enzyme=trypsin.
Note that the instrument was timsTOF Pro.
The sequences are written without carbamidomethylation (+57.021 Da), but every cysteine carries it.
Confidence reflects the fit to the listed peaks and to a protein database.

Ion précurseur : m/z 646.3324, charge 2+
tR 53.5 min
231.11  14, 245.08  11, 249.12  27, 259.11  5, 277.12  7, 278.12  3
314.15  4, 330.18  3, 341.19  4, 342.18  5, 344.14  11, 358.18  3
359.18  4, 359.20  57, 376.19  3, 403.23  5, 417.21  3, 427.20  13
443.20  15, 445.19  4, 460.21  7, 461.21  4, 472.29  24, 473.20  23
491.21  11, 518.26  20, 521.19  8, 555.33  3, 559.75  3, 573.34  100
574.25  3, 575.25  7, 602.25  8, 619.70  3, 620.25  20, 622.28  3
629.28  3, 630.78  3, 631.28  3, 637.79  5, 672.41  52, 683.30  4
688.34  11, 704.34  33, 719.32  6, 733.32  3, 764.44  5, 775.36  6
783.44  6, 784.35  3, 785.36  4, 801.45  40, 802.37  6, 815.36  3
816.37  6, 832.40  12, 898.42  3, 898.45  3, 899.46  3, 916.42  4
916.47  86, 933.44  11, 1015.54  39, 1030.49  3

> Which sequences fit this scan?
EFVDDITIPSR
Chance of being right: 99%

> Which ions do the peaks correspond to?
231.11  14 [n/a], 245.08  11 [n/a], 249.12  27 [a2], 259.11  5 [b2-H2O], 277.12  7 [b2], 278.12  3 [n/a]
314.15  4 [n/a], 330.18  3 [n/a], 341.19  4 [y3-H2O], 342.18  5 [y3-NH3], 344.14  11 [internal DDI], 358.18  3 [b3-H2O]
359.18  4 [n/a], 359.20  57 [y3], 376.19  3 [b3], 403.23  5 [n/a], 417.21  3 [n/a], 427.20  13 [n/a]
443.20  15 [n/a], 445.19  4 [internal DDIT], 460.21  7 [n/a], 461.21  4 [n/a], 472.29  24 [y4], 473.20  23 [b4-H2O]
491.21  11 [b4], 518.26  20 [n/a], 521.19  8 [n/a], 555.33  3 [y5-H2O], 559.75  3 [n/a], 573.34  100 [y5]
574.25  3 [n/a], 575.25  7 [n/a], 602.25  8 [n/a], 619.70  3 [n/a], 620.25  20 [n/a], 622.28  3 [n/a]
629.28  3 [n/a], 630.78  3 [n/a], 631.28  3 [n/a], 637.79  5 [n/a], 672.41  52 [n/a], 683.30  4 [n/a]
688.34  11 [n/a], 704.34  33 [n/a], 719.32  6 [b6], 733.32  3 [n/a], 764.44  5 [n/a], 775.36  6 [n/a]
783.44  6 [y7-H2O], 784.35  3 [n/a], 785.36  4 [n/a], 801.45  40 [y7], 802.37  6 [b7-H2O], 815.36  3 [n/a]
816.37  6 [n/a], 832.40  12 [n/a], 898.42  3 [n/a], 898.45  3 [n/a], 899.46  3 [n/a], 916.42  4 [n/a]
916.47  86 [y8], 933.44  11 [n/a], 1015.54  39 [y9], 1030.49  3 [n/a]

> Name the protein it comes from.
SAGA-associated factor 11 (JYZ213_LOCUS42984, A0A815SQW0, Adineta steineri), residues 672 to 682 (not unique: other genes encoding it, 7).